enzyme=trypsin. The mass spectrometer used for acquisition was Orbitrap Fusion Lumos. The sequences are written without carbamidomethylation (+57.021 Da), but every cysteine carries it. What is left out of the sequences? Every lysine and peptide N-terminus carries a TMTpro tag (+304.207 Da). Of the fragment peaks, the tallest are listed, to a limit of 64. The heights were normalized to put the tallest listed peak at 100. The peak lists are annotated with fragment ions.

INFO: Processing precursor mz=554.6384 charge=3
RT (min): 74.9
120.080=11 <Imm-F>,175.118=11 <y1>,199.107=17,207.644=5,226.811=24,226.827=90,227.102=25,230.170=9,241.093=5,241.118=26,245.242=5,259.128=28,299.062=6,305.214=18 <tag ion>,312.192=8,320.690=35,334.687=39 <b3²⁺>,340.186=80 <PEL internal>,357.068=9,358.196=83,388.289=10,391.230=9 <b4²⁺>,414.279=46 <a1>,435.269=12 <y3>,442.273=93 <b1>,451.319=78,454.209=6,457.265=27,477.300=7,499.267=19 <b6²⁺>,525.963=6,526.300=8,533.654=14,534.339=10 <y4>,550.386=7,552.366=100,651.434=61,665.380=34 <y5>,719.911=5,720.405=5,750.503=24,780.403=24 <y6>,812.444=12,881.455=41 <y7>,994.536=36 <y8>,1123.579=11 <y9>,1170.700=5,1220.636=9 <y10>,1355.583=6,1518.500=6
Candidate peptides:
1. HPELTDMVIFR (secure, 99%)
PTMs: only the fixed ones; Intensity explained: 40%; Backbone bonds with an ion: 9 of 10; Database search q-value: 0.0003; Precursor neutral mass: 1660.893 Da; Residues the ladder does not order: I9-F10